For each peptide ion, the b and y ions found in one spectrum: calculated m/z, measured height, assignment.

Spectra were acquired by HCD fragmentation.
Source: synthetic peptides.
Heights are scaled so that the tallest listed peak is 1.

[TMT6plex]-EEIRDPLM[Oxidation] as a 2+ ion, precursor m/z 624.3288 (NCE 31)
166.053 → 0.15 y1
279.137 → 0.04 y2
359.213 → 0.13 b1
376.190 → 0.14 y3
379.224 → 0.08 b4++
436.737 → 1.00 b5++
488.255 → 0.25 b2
541.806 → 0.35 b7++
601.339 → 0.15 b3
757.441 → 0.03 b4
760.402 → 0.13 y6
872.468 → 0.18 b5
889.445 → 0.13 y7
1082.604 → 0.03 b7

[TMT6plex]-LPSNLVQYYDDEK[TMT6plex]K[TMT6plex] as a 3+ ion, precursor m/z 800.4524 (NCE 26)
343.254 → 1.00 b1
367.270 → 0.14 y2++
376.276 → 0.15 y1
431.792 → 0.53 y3++
489.305 → 0.49 y4++
527.339 → 0.05 b3
546.819 → 0.05 y5++
628.350 → 0.10 y6++
641.382 → 0.19 b4
709.882 → 0.14 y7++
733.534 → 0.05 y2
754.466 → 0.17 b5
773.911 → 0.14 y8++

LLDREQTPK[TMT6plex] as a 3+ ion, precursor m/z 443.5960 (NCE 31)
227.175 → 0.08 b2
237.168 → 0.37 y2++
376.276 → 0.28 y1
378.206 → 0.02 b6++
428.730 → 0.01 b7++
473.328 → 1.00 y2
494.293 → 0.12 y6++
498.303 → 0.02 b4
551.806 → 0.81 y7++
574.376 → 0.05 y3
608.348 → 0.57 y8++
627.346 → 0.04 b5
755.405 → 0.18 b6
831.477 → 0.01 y5
856.452 → 0.07 b7

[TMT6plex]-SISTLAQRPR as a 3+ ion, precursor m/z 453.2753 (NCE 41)
175.119 → 0.83 y1
272.172 → 0.79 y2
278.669 → 0.06 y4++
314.188 → 0.09 y5++
317.202 → 0.60 b1
370.730 → 0.10 y6++
428.273 → 0.06 y3
430.286 → 0.70 b2
464.770 → 0.20 y8++
517.318 → 1.00 b3
521.312 → 0.21 y9++
543.827 → 0.06 b8++
556.331 → 0.22 y4
618.366 → 0.93 b4
627.369 → 0.28 y5
731.450 → 0.22 b5
740.453 → 0.12 y6
802.487 → 0.12 b6
841.500 → 0.08 y7
928.532 → 0.19 y8
930.546 → 0.04 b7

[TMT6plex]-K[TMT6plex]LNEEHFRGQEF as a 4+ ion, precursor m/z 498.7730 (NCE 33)
166.086 → 0.49 y1
294.218 → 0.04 b1++
350.760 → 0.08 b2++
403.905 → 0.16 b6+++
407.781 → 0.22 b3++
452.927 → 0.02 b7+++
460.722 → 0.11 y7++
472.302 → 0.71 b4++
504.961 → 0.07 b8+++
523.968 → 0.16 b9+++
525.244 → 0.03 y8++
536.824 → 0.82 b5++
566.654 → 0.67 b10+++
605.353 → 0.11 b6++
609.669 → 1.00 b11+++
636.310 → 0.09 y5
678.887 → 0.03 b7++
756.938 → 0.01 b8++
783.378 → 0.23 y6
920.437 → 0.06 y7

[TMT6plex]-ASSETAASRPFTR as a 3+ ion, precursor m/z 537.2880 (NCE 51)
175.119 → 1.00 y1
260.648 → 0.06 y4++
276.167 → 0.17 y2
301.207 → 0.39 b1
382.214 → 0.04 y6++
388.239 → 0.53 b2
423.235 → 0.14 y3
453.251 → 0.03 y8++
475.271 → 0.80 b3
503.775 → 0.06 y9++
520.288 → 0.81 y4
545.788 → 0.03 b9++
604.314 → 0.95 b4
611.812 → 0.03 y11++
705.362 → 0.38 b5
776.399 → 0.14 b6
847.436 → 0.06 b7

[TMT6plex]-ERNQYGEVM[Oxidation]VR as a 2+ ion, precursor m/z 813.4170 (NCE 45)
175.119 → 1.00 y1
274.187 → 0.20 y2
359.213 → 0.23 b1
489.254 → 0.15 b6++
515.314 → 0.14 b2
553.775 → 0.46 b7++
603.309 → 0.09 b8++
629.357 → 0.17 b3
757.415 → 0.04 b4
920.479 → 0.04 b5
977.500 → 0.08 b6
1106.543 → 0.28 b7
1205.611 → 0.06 b8

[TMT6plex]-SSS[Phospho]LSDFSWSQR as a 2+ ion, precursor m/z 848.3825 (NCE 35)
175.119 → 0.56 y1
303.178 → 0.14 y2
317.202 → 0.43 b1
390.210 → 0.13 y3
404.234 → 0.22 b2
576.289 → 0.09 y4
663.321 → 0.12 y5
810.389 → 1.00 y6
886.376 → 0.06 b6
925.416 → 0.09 y7
1012.448 → 0.15 y8
1125.532 → 0.18 y9

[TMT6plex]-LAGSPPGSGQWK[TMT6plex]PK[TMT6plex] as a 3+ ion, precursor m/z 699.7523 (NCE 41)
343.254 → 0.36 b1
376.276 → 0.21 y1
414.291 → 0.25 b2
415.797 → 0.04 y3++
471.313 → 0.31 b3
473.328 → 1.00 y2
508.836 → 0.06 y4++
558.345 → 0.56 b4
572.866 → 0.01 y5++
601.377 → 0.04 y6++
644.893 → 0.04 y7++
655.398 → 0.02 b5
673.403 → 0.04 y8++
721.930 → 0.22 y9++
770.456 → 0.32 y10++
809.472 → 0.03 b7
812.964 → 0.05 b12++
813.972 → 0.02 y11++
830.586 → 0.08 y3
842.483 → 0.02 y12++
878.001 → 0.03 y13++
896.504 → 0.03 b8
953.525 → 0.05 b9
1016.666 → 0.04 y4
1081.584 → 0.08 b10
1201.746 → 0.02 y6
1267.663 → 0.03 b11
1345.799 → 0.03 y8
1442.852 → 0.07 y9
1539.905 → 0.02 y10